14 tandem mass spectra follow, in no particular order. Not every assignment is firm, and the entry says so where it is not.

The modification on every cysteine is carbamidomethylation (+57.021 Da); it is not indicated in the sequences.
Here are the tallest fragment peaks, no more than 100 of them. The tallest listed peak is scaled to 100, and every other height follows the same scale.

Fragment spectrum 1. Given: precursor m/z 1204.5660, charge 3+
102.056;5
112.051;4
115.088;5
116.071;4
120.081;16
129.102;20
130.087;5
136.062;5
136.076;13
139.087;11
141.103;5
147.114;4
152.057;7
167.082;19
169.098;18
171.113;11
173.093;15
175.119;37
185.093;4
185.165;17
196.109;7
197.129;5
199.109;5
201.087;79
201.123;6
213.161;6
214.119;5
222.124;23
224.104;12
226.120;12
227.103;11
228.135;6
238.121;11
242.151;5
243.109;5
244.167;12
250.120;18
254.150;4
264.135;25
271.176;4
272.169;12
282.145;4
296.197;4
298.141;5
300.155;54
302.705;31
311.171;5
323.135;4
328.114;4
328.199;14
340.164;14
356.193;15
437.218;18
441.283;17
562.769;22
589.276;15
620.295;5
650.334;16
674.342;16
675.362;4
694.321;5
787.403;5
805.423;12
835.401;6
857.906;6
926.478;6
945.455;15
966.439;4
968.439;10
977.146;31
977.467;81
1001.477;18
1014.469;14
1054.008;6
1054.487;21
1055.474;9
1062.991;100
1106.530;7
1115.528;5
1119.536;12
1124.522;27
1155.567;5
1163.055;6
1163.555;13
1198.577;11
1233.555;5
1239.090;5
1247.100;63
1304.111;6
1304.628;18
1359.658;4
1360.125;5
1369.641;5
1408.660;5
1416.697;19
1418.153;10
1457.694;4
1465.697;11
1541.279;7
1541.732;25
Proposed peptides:
#1 AEVITS[Phospho]PPQNPASLPPSELQSFDSACRPSYQR at M+2 [medium, 75%]
#2 AEVIT[Phospho]SPPQNPASLPPSELQSFDSACRPSYQR at M+2 [very low, 10%]
The site of the modification is ambiguous.
Peak labels under the best match:
102.056 → imm(E)
120.081 → imm(F)
136.076 → imm(Y)
141.103 → int PA-CO
167.082 → int PS-H2O
169.098 → int PA
173.093 → a2
175.119 → y1
185.093 → int PS
185.165 → int VI-CO
201.087 → b2
201.123 → int SL
213.161 → int VI
226.120 → int PQ
242.151 → int LQ
243.109 → int QN
282.145 → b3-H2O
300.155 → b3
340.164 → int PQN
437.218 → int PPQN
562.769 → y9++
650.334 → y5
857.906 → y14++
1014.469 → y17++
1054.487 → y18-NH3++
1062.991 → y18++
1106.530 → y9-H2O
1119.536 → y19++
1124.522 → y9
1163.055 → y20++
1163.555 → y20++ isotope
1198.577 → y21++
1247.100 → y22++
1304.111 → y23++
1359.658 → y24-NH3++
1416.697 → y25++

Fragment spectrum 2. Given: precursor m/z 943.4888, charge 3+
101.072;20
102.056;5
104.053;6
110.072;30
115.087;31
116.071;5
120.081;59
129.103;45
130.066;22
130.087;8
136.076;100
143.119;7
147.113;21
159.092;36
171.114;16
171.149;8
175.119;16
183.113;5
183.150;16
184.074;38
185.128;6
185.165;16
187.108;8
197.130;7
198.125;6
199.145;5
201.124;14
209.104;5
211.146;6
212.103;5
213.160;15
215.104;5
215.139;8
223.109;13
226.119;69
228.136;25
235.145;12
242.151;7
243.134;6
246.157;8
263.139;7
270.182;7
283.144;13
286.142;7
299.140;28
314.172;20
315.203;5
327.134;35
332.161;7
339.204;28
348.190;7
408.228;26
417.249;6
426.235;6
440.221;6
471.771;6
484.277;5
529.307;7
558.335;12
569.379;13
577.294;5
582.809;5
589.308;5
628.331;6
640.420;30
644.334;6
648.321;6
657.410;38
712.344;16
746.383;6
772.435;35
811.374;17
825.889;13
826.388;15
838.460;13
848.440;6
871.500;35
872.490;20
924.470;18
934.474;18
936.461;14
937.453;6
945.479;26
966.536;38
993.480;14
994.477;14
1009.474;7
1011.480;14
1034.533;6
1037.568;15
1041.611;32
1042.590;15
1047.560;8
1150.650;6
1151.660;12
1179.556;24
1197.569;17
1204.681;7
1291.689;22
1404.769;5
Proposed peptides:
#1 YYLYHALSWPQLSYVAVDVSRPAK at M+2 [low, 60%]
#2 YYLYHALSWPQ[Deamidated]LSYVAVDVSRPAK at M+1 [very low, 35%]
Either deamidation, or the instrument picked a heavier isotope.
Peak labels under the best match:
101.072 → imm(Q)
110.072 → imm(H)
129.103 → y1-H2O
130.087 → y1-NH3
136.076 → imm(Y)
147.113 → y1
159.092 → imm(W)
201.124 → y2-NH3
270.182 → int VAV
286.142 → int AVD
299.140 → a2
314.172 → int VDV
315.203 → y3
327.134 → b2
339.204 → int PQL
426.235 → int PQLS
440.221 → b3
471.771 → y9++
558.335 → y5
657.410 → y6
772.435 → y7
811.374 → b6
871.500 → y8
924.470 → b7
934.474 → b15-NH3++
993.480 → b8-H2O
994.477 → b8-H2O isotope
1011.480 → b8
1041.611 → y10
1179.556 → b9-H2O
1197.569 → b9
1204.681 → y11
1291.689 → y12
1404.769 → y13

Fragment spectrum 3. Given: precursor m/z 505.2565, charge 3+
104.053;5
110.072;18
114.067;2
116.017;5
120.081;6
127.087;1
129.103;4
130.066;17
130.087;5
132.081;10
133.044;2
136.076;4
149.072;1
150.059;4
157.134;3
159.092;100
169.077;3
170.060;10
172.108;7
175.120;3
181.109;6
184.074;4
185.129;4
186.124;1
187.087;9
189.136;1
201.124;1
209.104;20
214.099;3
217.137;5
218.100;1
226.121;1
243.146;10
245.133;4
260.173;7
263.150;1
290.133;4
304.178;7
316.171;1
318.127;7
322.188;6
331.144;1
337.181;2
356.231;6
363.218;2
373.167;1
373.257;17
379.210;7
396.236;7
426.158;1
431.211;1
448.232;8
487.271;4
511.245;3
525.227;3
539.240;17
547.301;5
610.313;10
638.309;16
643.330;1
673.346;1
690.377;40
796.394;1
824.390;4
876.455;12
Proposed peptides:
#1 HAIGCVWWMLAR[Methyl] [fairly high, 90%]
Molecular formula: C70H104N20O14S2
Calculated mass: 1512.7482 Da
Cleavages seen: 9 of 11
Peak labels:
104.053 → imm(M)
110.072 → imm(H)
133.044 → imm(C(cam))
157.134 → int AI-CO
159.092 → imm(W)
172.108 → y1-NH3
181.109 → a2
185.129 → int AI
189.136 → y1
209.104 → b2
217.137 → int ML-CO
243.146 → y2-NH3
245.133 → int ML
260.173 → y2
290.133 → int WM-CO
304.178 → b3-H2O
316.171 → int MLA
318.127 → int WM
322.188 → b3
331.144 → int IGC
337.181 → y5-NH3++
356.231 → y3-NH3
373.167 → int WW
373.257 → y3
379.210 → b4
431.211 → int WML
487.271 → y4-NH3
511.245 → a5
539.240 → b5
610.313 → a6
638.309 → b6
673.346 → y5-NH3
690.377 → y5
796.394 → a7
824.390 → b7
876.455 → y6

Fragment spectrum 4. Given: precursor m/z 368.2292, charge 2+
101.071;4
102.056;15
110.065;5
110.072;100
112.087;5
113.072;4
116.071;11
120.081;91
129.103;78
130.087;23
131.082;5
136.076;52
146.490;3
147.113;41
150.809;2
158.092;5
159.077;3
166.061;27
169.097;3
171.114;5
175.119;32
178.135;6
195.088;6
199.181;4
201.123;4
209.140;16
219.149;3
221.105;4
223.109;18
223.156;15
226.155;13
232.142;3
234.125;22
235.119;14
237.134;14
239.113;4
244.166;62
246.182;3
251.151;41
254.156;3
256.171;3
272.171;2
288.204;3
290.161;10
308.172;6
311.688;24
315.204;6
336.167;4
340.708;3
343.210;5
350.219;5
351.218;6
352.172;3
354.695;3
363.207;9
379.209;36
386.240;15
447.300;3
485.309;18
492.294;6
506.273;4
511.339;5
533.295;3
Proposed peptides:
#1 IHVAAPK [high, 99%]
Molecular formula: C34H58N10O8
Calculated mass: 734.4439 Da
Cleavages seen: 6 of 6
Peptide ends: one end was not made by the enzyme
Peak labels:
110.072 → imm(H)
129.103 → y1-H2O
130.087 → y1-NH3
147.113 → y1
223.156 → a2
226.155 → y2-H2O
244.166 → y2
251.151 → b2
308.172 → int HVA
311.688 → y6++
315.204 → y3
350.219 → b3
379.209 → int HVAA
386.240 → y4
485.309 → y5
492.294 → b5

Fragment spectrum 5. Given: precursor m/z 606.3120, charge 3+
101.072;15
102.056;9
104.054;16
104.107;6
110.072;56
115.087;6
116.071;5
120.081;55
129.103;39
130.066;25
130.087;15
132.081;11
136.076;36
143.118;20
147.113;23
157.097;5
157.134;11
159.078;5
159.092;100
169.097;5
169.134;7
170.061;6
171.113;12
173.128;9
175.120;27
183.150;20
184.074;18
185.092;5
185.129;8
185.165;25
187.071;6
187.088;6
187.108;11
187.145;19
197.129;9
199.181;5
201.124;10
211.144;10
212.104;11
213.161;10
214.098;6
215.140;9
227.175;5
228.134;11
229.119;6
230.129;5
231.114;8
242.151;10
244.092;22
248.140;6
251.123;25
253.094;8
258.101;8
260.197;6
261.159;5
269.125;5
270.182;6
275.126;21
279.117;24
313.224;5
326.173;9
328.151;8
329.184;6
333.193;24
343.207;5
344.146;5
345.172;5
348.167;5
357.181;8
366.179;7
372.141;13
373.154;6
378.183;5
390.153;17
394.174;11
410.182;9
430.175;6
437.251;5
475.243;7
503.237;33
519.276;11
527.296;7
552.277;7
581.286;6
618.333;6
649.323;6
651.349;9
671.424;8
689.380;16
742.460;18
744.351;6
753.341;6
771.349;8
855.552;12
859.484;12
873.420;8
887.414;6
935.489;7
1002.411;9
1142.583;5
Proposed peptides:
#1 HHDIPNGWGLGLWWK at M+1 [high, 99%]
Molecular formula: C88H118N24O19
Calculated mass: 1814.9005 Da
Cleavages seen: 9 of 14
Peak labels:
110.072 → imm(H)
129.103 → y1-H2O
130.087 → y1-NH3
147.113 → y1
159.092 → imm(W)
228.134 → int GLG
269.125 → int PNG
275.126 → b2
326.173 → int DIP
333.193 → y2
366.179 → int HDI
372.141 → b3-H2O
390.153 → b3
475.243 → a4
503.237 → b4
519.276 → y3
649.323 → b12++
689.380 → y5
753.341 → b7-H2O
771.349 → b7
859.484 → y7

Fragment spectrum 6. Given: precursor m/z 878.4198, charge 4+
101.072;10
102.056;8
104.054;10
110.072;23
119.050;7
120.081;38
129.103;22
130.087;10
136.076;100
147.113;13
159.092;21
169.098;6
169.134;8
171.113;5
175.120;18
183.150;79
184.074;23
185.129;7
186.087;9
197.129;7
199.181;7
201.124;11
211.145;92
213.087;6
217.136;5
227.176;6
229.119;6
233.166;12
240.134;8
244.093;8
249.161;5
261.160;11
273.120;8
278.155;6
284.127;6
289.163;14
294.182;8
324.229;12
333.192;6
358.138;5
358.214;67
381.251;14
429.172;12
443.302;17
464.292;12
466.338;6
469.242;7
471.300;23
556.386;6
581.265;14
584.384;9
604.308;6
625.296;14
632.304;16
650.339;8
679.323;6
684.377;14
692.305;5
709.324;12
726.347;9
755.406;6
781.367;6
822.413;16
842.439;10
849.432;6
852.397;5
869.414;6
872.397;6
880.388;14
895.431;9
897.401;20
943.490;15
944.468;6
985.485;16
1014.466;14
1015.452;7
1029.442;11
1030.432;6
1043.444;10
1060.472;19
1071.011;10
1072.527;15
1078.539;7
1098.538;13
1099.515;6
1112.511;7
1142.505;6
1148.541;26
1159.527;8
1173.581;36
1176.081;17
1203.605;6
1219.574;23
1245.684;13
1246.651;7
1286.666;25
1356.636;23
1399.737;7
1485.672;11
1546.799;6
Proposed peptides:
#1 ANQDPVTGNYVPLLGIDAWEHAYYLQYENR at M+1 [high, 98%]
Molecular formula: C160H229N41O49
Calculated mass: 3508.6688 Da
Cleavages seen: 19 of 29
Peak labels:
101.072 → imm(Q)
102.056 → imm(E)
110.072 → imm(H)
136.076 → imm(Y)
159.092 → imm(W)
175.120 → y1
186.087 → b2
273.120 → int TGN
289.163 → y2
324.229 → int PLL
358.138 → int NQD
381.251 → int PLLG
429.172 → b4
469.242 → int PVTGN
581.265 → y4
625.296 → b6
632.304 → int PVTGNY
692.305 → y5-NH3
709.324 → y5
726.347 → b7
822.413 → y6
869.414 → a9
880.388 → b9-NH3
897.401 → b9
985.485 → y7
1014.466 → y16++
1043.444 → b10-NH3
1060.472 → b10
1071.011 → y17++
1142.505 → b11-NH3
1148.541 → y8
1159.527 → b11
1176.081 → y19++
1219.574 → y9
1356.636 → y10
1485.672 → y11

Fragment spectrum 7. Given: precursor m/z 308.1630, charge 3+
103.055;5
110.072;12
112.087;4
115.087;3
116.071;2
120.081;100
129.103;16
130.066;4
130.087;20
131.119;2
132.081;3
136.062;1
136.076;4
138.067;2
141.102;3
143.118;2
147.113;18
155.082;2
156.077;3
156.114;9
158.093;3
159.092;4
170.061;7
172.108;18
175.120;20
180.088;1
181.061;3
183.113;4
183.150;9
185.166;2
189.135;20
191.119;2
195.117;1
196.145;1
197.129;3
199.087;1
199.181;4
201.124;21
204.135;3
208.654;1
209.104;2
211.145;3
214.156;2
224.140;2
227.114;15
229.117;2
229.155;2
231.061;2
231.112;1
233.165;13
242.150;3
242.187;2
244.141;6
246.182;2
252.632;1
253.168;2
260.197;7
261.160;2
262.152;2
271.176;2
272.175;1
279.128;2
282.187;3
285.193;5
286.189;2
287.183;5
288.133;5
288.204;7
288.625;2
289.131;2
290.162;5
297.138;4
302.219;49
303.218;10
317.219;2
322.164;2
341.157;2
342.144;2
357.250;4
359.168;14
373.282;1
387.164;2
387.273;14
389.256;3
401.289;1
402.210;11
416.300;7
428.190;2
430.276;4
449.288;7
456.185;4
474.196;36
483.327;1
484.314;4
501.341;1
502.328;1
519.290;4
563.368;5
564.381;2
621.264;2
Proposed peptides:
#1 SRDDFLR[Methyl] [fairly high, 90%]
Molecular formula: C39H63N13O13
Calculated mass: 921.4668 Da
Cleavages seen: 5 of 6
Peak labels:
112.087 → imm(R-NH3)
120.081 → imm(F)
172.108 → y1-NH3
180.088 → b3++
189.135 → y1
227.114 → b2-NH3
231.061 → int DD
233.165 → int FL-CO
244.141 → b2
261.160 → int FL
285.193 → y2-NH3
302.219 → y2
341.157 → b3-H2O
342.144 → b3-NH3
359.168 → b3
387.164 → int RDD
449.288 → y3
456.185 → b4-H2O
474.196 → b4
621.264 → b5

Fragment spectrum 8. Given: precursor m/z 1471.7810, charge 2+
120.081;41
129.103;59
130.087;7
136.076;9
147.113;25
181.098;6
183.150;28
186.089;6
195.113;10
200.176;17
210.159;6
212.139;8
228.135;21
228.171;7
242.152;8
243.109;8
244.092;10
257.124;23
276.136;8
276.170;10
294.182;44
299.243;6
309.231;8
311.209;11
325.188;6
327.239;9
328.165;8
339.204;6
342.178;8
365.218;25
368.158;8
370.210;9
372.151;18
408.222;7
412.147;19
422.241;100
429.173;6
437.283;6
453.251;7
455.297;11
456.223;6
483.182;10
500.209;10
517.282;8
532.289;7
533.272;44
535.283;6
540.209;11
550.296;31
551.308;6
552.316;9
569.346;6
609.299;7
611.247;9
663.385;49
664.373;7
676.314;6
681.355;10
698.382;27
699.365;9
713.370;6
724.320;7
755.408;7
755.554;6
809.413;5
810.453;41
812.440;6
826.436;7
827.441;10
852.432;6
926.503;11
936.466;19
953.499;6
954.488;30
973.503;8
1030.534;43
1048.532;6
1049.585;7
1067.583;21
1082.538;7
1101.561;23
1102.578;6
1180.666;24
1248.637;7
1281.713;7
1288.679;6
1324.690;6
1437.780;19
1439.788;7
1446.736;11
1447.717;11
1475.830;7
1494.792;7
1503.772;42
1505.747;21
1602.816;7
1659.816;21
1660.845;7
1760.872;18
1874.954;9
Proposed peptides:
#1 KVVQNEGAGALLTGVGPTFAGYFLQGAFK at M+2 [high, 99%]
Molecular formula: C137H210N34O38
Calculated mass: 2939.5545 Da
Cleavages seen: 25 of 28
Peak labels:
120.081 → imm(F)
129.103 → y1-H2O
130.087 → y1-NH3
136.076 → imm(Y)
147.113 → y1
186.089 → int QG
200.176 → a2
210.159 → b2-H2O
228.135 → int VQ
228.171 → b2
242.152 → int LQ
243.109 → int QN
244.092 → int NE
257.124 → int QGA
276.136 → int FAG
276.170 → y2-H2O
294.182 → y2
299.243 → a3
309.231 → b3-H2O
327.239 → b3
342.178 → int VQN
365.218 → y3
368.158 → int GYF
370.210 → int LQGA
372.151 → int QNE
422.241 → y4
429.173 → int QNEG
437.283 → b4-H2O
455.297 → b4
533.272 → y5-NH3
550.296 → y5
552.316 → b5-NH3
569.346 → b5
663.385 → y6
681.355 → b6-NH3
698.382 → b6
755.408 → b7
809.413 → b8-NH3
810.453 → y7
826.436 → b8
827.441 → b8 isotope
926.503 → a10
954.488 → b10
973.503 → y8
1030.534 → y9
1049.585 → b11-H2O
1067.583 → b11
1101.561 → y10
1180.666 → b12
1248.637 → y11
1281.713 → b13
1288.679 → b26++
1437.780 → b15
1446.736 → y13
1503.772 → y14
1602.816 → y15
1760.872 → y17

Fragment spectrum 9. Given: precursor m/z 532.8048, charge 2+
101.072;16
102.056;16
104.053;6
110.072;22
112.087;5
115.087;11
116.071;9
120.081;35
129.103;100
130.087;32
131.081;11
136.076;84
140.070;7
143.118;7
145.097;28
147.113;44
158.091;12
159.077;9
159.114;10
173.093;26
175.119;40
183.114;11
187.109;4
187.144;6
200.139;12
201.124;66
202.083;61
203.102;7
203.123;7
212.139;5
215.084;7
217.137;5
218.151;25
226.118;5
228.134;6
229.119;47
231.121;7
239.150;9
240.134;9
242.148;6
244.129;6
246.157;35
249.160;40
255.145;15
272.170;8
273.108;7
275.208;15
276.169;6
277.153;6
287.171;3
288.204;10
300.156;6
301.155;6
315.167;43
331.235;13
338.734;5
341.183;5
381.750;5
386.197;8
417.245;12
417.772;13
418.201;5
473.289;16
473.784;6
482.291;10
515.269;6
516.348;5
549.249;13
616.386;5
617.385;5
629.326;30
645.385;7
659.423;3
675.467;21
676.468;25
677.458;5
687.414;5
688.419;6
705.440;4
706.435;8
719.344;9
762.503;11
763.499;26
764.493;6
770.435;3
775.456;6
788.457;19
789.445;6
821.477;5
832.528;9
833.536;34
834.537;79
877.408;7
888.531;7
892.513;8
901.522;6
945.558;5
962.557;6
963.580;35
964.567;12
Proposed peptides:
#1 YLE[Methyl]ELQKK [medium, 70%]
#2 YLEE[Methyl]LQKK [very low, 5%]
The site of the modification is ambiguous.
Peak labels under the best match:
102.056 → imm(E)
129.103 → y1-H2O
130.087 → y1-NH3
136.076 → imm(Y)
147.113 → y1
249.160 → a2
275.208 → y2
277.153 → b2
516.348 → y4
549.249 → b4
645.385 → y5
770.435 → y6-H2O
788.457 → y6
901.522 → y7

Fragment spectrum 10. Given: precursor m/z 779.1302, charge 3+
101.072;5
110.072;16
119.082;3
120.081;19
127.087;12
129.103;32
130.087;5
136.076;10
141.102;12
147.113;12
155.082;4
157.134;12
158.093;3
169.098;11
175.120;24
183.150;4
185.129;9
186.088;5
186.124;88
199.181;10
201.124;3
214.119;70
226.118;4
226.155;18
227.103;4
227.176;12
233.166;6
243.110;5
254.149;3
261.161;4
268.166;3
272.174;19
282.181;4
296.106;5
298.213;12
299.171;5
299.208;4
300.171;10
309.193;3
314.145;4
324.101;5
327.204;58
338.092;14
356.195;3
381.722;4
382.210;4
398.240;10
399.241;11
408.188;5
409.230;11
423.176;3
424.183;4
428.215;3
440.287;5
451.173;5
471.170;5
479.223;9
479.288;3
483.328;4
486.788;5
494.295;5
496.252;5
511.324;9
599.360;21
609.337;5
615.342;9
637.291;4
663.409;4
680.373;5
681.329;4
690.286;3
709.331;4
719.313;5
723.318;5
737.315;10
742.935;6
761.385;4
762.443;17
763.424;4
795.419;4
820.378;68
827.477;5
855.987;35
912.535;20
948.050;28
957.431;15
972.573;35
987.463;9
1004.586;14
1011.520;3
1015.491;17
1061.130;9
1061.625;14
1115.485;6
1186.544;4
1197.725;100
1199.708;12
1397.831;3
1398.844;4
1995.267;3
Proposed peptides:
#1 NVLLALGGQASIPKPLPQKHPR at M+1 [high, 99%]
Molecular formula: C106H180N32O27
Calculated mass: 2333.3696 Da
Cleavages seen: 13 of 21
Peak labels:
101.072 → imm(Q)
110.072 → imm(H)
157.134 → int LA-CO
158.093 → y1-NH3
175.120 → y1
185.129 → int LA
186.088 → int GQ
186.124 → a2
199.181 → int LL-CO
201.124 → int SI
214.119 → b2
226.118 → int PQ
226.155 → int PK
227.176 → int LL
243.110 → int GGQ
272.174 → y2
298.213 → int LLA
299.171 → int ALGG
299.208 → a3
309.193 → b3-H2O
314.145 → int GGQA
327.204 → b3
356.195 → int LGGQ
381.722 → y6++
409.230 → y3
440.287 → b4
483.328 → a5
486.788 → y8++
494.295 → b5-NH3
511.324 → b5
599.360 → y10++
663.409 → b7-H2O
762.443 → y6
827.477 → y15++
855.987 → y16++
912.535 → y17++
948.050 → y18++
972.573 → y8
1004.586 → y19++
1061.130 → y20++
1061.625 → y20++ isotope
1197.725 → y10
1397.831 → y12
1398.844 → y12 isotope

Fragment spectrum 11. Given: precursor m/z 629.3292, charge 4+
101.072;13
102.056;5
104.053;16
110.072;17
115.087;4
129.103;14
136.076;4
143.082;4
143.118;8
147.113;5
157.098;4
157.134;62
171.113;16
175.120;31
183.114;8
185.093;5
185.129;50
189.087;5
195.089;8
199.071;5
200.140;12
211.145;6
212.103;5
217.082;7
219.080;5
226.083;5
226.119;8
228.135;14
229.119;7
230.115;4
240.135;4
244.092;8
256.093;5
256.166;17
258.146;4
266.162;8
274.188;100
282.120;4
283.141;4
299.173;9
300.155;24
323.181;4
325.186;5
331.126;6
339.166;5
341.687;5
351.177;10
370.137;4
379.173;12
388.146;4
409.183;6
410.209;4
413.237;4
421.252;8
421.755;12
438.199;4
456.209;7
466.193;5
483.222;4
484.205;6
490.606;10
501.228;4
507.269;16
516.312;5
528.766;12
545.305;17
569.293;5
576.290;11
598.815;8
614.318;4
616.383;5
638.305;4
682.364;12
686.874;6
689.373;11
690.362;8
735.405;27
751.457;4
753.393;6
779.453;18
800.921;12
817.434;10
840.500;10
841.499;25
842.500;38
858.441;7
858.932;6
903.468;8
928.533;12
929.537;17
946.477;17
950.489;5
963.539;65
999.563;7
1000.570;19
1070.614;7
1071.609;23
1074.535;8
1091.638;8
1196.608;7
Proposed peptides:
#1 LGSENLALDMPSGHKPLAHGVDVR at M+1 [high, 99%]
Molecular formula: C108H177N33O34S
Calculated mass: 2512.2856 Da
Cleavages seen: 15 of 23
Peak labels:
102.056 → imm(E)
104.053 → imm(M)
110.072 → imm(H)
143.118 → a2
171.113 → b2
175.120 → y1
240.135 → b3-H2O
258.146 → b3
274.188 → y2
282.120 → int SGH
299.173 → int NLA
300.155 → int ALD
323.181 → int GHK
331.126 → int SEN
341.687 → y6++
379.173 → int PSGH
388.146 → int GSEN
409.183 → int HGVD
413.237 → int LALD
483.222 → b5-H2O
484.205 → b5-NH3
490.606 → y14+++
501.228 → b5
507.269 → int PSGHK
545.305 → y5
614.318 → b6
682.364 → y6
686.874 → y13++
735.405 → y14++
753.393 → y7
800.921 → y15++
858.441 → y16++
950.489 → y18++
963.539 → y9
1091.638 → y10

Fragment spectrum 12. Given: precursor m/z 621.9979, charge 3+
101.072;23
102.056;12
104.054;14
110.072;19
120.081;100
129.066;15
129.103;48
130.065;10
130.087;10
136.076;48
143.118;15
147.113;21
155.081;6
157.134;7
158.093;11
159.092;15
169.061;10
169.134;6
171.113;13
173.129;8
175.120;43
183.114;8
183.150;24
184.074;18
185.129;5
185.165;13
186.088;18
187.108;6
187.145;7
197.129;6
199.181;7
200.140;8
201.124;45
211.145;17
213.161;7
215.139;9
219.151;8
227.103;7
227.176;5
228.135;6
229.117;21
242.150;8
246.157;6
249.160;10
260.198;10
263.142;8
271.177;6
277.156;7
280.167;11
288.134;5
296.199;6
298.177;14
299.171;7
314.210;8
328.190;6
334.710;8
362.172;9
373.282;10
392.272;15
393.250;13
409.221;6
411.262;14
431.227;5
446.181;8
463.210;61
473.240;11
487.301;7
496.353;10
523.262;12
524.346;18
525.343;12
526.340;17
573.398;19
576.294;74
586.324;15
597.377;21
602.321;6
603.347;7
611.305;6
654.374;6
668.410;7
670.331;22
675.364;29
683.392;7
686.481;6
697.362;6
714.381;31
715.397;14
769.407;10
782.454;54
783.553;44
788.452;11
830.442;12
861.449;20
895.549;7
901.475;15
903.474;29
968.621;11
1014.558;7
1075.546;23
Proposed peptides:
#1 KGGTEIQFVDLVIGCAR at M+1 [high, 99%]
Molecular formula: C81H135N23O25S
Calculated mass: 1861.9720 Da
Cleavages seen: 11 of 16
Peak labels:
101.072 → imm(Q)
102.056 → imm(E)
120.081 → imm(F)
158.093 → y1-NH3
175.120 → y1
246.157 → y2
328.190 → int VDL
362.172 → int FVD
431.227 → b8++
446.181 → y4-NH3
463.210 → y4
473.240 → b5
576.294 → y5
586.324 → b6
675.364 → y6
714.381 → b7
788.452 → y7
861.449 → b8
903.474 → y8
1075.546 → b10

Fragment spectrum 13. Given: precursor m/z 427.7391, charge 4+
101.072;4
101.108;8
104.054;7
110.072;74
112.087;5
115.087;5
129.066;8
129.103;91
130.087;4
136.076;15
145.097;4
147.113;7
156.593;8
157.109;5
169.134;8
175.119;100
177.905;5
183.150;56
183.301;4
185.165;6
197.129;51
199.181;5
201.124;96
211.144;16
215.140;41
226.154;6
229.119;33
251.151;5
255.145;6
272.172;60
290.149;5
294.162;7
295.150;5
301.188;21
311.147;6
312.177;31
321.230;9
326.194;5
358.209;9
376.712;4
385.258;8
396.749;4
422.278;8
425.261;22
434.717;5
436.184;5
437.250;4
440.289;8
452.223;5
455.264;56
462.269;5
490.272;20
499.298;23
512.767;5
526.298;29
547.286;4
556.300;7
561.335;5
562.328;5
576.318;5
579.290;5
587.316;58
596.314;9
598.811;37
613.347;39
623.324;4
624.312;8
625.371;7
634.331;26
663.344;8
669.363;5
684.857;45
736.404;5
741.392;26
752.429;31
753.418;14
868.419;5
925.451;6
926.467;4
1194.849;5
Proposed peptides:
#1 KPLTAGCARPVMIHR at M+1 [high, 99%]
Molecular formula: C73H127N25O18S2
Calculated mass: 1705.9232 Da
Cleavages seen: 9 of 14
Peak labels:
101.108 → a1
104.054 → imm(M)
110.072 → imm(H)
112.087 → imm(R-NH3)
156.593 → y2++
157.109 → y1-H2O
175.119 → y1
226.154 → b2
295.150 → y2-NH3
312.177 → y2
321.230 → b3-H2O
376.712 → y6++
422.278 → b4-H2O
425.261 → y3
440.289 → b4
556.300 → y4
576.318 → b11++
598.811 → y10++
634.331 → y11++
684.857 → y12++
741.392 → y13++
752.429 → y6

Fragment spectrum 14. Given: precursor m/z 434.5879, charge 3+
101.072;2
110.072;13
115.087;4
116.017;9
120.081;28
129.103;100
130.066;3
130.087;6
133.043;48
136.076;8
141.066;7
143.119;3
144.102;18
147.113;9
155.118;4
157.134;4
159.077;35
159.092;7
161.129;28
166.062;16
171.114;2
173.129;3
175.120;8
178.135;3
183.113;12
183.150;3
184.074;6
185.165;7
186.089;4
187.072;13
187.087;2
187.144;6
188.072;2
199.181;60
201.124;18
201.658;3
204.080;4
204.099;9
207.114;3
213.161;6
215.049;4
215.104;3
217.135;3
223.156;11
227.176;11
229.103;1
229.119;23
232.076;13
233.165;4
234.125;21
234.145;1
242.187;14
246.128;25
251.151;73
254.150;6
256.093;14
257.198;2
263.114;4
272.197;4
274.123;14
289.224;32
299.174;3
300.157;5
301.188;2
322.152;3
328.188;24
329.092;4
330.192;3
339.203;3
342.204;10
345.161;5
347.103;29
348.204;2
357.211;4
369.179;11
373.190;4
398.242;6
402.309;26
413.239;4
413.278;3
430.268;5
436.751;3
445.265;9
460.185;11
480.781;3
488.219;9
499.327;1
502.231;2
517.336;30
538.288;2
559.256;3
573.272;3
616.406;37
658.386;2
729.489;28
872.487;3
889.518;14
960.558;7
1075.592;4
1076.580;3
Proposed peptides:
#1 LLDACLVDLK[Methyl]K [fairly high, 85%]
Molecular formula: C58H104N14O17S
Calculated mass: 1300.7425 Da
Cleavages seen: 9 of 10
Peak labels:
129.103 → y1-H2O
130.087 → y1-NH3
133.043 → imm(C(cam))
147.113 → y1
199.181 → a2
201.658 → y3++
227.176 → b2
272.197 → y2-NH3
289.224 → y2
300.157 → int LDA
328.188 → int LVD
342.204 → b3
345.161 → int ACL
347.103 → int DAC
373.190 → int CLV
402.309 → y3
413.239 → b4
436.751 → y7-NH3++
445.265 → y7++
460.185 → int LDAC
480.781 → y8++
488.219 → int CLVD
499.327 → y4-H2O
517.336 → y4
573.272 → b5
616.406 → y5
729.489 → y6
872.487 → y7-NH3
889.518 → y7
960.558 → y8
1075.592 → y9

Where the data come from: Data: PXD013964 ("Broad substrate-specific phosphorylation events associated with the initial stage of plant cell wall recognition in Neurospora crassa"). Organism(s): Neurospora crassa. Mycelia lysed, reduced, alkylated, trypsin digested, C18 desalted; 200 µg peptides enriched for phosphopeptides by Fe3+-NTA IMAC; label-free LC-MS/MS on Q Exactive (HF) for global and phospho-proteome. The peptides come from proteins digested with trypsin.